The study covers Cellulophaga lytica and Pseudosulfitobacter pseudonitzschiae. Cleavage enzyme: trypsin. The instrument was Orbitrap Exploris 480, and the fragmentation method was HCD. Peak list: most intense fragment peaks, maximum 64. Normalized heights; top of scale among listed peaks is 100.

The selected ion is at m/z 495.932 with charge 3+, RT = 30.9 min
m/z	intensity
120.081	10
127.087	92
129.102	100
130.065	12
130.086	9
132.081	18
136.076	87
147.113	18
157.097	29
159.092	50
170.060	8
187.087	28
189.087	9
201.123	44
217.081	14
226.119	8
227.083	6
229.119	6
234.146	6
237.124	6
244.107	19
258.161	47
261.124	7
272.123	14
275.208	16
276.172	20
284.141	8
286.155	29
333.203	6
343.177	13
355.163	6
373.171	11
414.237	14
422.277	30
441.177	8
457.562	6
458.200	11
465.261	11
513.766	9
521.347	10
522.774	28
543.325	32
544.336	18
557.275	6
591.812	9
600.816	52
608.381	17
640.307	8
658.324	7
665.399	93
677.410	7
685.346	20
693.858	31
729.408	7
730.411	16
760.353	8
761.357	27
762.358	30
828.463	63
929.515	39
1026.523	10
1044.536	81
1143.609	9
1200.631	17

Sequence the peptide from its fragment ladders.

The precursor's neutral mass is 1484.774 Da, given m/z 495.932 and charge 3+.

The y ions, taken from the C-terminus, build up from water plus a proton (19.018):
y1 147.113: +128.095 = K
y2 275.208: +128.095 = K
y3 422.277: +147.069 = F
y4 521.347: +99.070 = V
y5 608.381: +87.034 = S
y6 665.399: +57.018 = G
y7 828.463: +163.064 = Y
y8 929.515: +101.052 = T
y9 1044.536: +115.021 = D
y10 1143.609: +99.073 = V
y11 1200.631: +57.022 = G
End of the y ladder to MH+: 285.15 = possibly E + R, or V + W (order not shown)

b ions, from the N-terminus, starting at a proton (1.007):
b2 286.155: +285.148 = possibly E + R, or V + W (order not shown)
b3 343.177: +57.022 = G
b5 557.275: +214.098 = possibly D + V (order not shown)
b6 658.324: +101.049 = T

Combined: <285.148>GVDTYGSVFKK. These steps give only the mass of each gap.

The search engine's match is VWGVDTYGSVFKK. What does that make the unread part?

Gap 285.148 -> VW (285.148)
Whole peptide: calculated 1484.766 Da, measured 1484.774.

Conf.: confident, 99%
Fragment ions:
imm. F 120.081
y1-H2O 129.102
y1-NH3 130.086
imm. Y 136.076
y1 147.113
int GV 157.097
imm. W 159.092
int DT-CO 189.087
int DT 217.081
int WG 244.107
a2 258.161
int GVD 272.123
y2 275.208
int FK 276.172
b2 286.155
y6^2+ 333.203
b3 343.177
int GVDT 373.171
y3 422.277
y8^2+ 465.261
y9-H2O^2+ 513.766
y4 521.347
y9^2+ 522.774
b5 557.275
y11-H2O^2+ 591.812
y11^2+ 600.816
y5 608.381
b6-H2O 640.307
b6 658.324
y6 665.399
y12-NH3^2+ 685.346
y12^2+ 693.858
y7 828.463
y8 929.515
y9-H2O 1026.523
y9 1044.536
y10 1143.609
y11 1200.631